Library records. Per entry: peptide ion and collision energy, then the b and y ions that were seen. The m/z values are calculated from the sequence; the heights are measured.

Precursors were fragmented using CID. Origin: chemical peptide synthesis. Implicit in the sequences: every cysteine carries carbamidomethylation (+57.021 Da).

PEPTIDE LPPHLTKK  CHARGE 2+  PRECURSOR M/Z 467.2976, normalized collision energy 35
* 147.1128;9 y1
* 211.1441;24 b2
* 245.1734;2 y4++
* 275.2078;4 y2
* 308.1969;6 b3
* 313.7029;5 y5++
* 330.1974;2 b6++
* 362.2292;29 y6++
* 410.7556;98 y7++
* 489.3395;16 y4
* 558.3398;7 b5
* 626.3984;24 y5
* 659.3875;5 b6
* 723.4512;100 y6
* 787.4825;15 b7
* 820.5040;7 y7

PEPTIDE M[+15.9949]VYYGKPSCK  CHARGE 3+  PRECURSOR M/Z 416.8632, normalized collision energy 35
* 147.1128;1 y1
* 154.0754;1 y2++
* 246.1178;14 y4++
* 247.1111;12 b2
* 307.1435;1 y2
* 310.1653;2 y5++
* 338.6760;25 y6++
* 379.6807;8 b6++
* 394.1755;2 y3
* 410.1744;7 b3
* 420.2076;5 y7++
* 428.2071;1 b7++
* 471.7231;1 b8++
* 491.2282;38 y4
* 501.7393;100 y8++
* 551.2735;14 y9++
* 551.7385;14 b9++
* 573.2377;1 b4
* 619.3232;1 y5
* 630.2592;5 b5
* 676.3447;3 y6
* 758.3542;1 b6
* 839.4080;1 y7

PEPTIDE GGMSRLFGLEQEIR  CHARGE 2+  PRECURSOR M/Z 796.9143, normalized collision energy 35
* 246.0907;1 b3
* 288.2030;45 y2
* 333.1227;6 b4
* 375.1918;2 b7++
* 403.7025;1 b8++
* 417.2456;3 y3
* 460.2446;1 b9++
* 489.2238;23 b5
* 496.2640;1 y8++
* 545.3042;41 y4
* 602.3079;8 b6
* 630.8566;8 y10++
* 653.3165;5 b12++
* 674.3468;18 y5
* 674.3726;18 y11++
* 739.8928;100 y12++
* 749.3763;17 b7
* 787.4308;71 y6
* 806.3978;4 b8
* 844.4523;39 y7
* 919.4818;21 b9
* 991.5208;37 y8
* 1048.5244;51 b10
* 1104.6047;48 y9
* 1176.5830;10 b11
* 1260.7059;3 y10
* 1305.6256;90 b12
* 1347.7379;1 y11
* 1418.7097;24 b13

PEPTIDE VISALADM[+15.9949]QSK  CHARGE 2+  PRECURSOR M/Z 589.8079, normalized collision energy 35
* 213.1598;18 b2
* 234.1448;4 y2
* 300.1918;7 b3
* 312.6365;1 y5++
* 348.1551;1 y6++
* 362.2034;4 y3
* 371.2289;20 b4
* 404.6971;4 y7++
* 440.2157;1 y8++
* 484.3130;54 b5
* 509.2388;11 y4
* 540.2737;4 y10++
* 555.3501;23 b6
* 624.2657;50 y5
* 670.3770;6 b7
* 695.3029;91 y6
* 808.3869;35 y7
* 817.4124;5 b8
* 879.4241;15 y8
* 945.4710;7 b9
* 966.4561;100 y9
* 1032.5031;13 b10
* 1079.5402;1 y10

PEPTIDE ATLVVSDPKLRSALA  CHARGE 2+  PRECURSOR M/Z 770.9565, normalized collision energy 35
* 274.1761;1 y3
* 286.1761;6 b3
* 361.2082;1 y4
* 385.2445;20 b4
* 428.2742;9 y8++
* 456.2635;5 b9++
* 484.3130;13 b5
* 517.3093;8 y5
* 529.3036;3 y10++
* 571.3450;4 b6
* 578.8379;14 y11++
* 590.8561;6 b11++
* 628.3721;16 y12++
* 630.3933;5 y6
* 634.3721;4 b12++
* 669.8906;12 b13++
* 684.9141;13 y13++
* 686.3719;17 b7
* 726.4327;32 b14++
* 735.4379;17 y14++
* 758.4883;2 y7
* 783.4247;1 b8
* 855.5411;100 y8
* 911.5197;1 b9
* 970.5680;16 y9
* 1024.6038;5 b10
* 1057.6000;40 y10
* 1156.6685;24 y11
* 1180.7048;1 b11
* 1255.7368;4 y12
* 1267.7368;1 b12
* 1338.7739;1 b13
* 1368.8209;1 y13
* 1469.8687;1 y14

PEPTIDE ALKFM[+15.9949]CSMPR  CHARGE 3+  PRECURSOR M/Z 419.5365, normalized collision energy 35
* 157.1153;12 b3++
* 175.1190;2 y1
* 185.1284;10 b2
* 202.1097;1 y3++
* 230.6496;1 b4++
* 245.6257;1 y4++
* 272.1717;9 y2
* 304.1673;3 b5++
* 313.2234;1 b3
* 325.6411;3 y5++
* 384.1826;4 b6++
* 399.1588;3 y6++
* 403.2122;6 y3
* 460.2918;1 b4
* 472.6930;4 y7++
* 490.2442;7 y4
* 493.2188;2 b8++
* 536.7405;100 y8++
* 541.7452;1 b9++
* 593.2825;16 y9++
* 607.3272;1 b5
* 650.2749;2 y5
* 767.3579;1 b6
* 854.3899;1 b7
* 944.3787;1 y7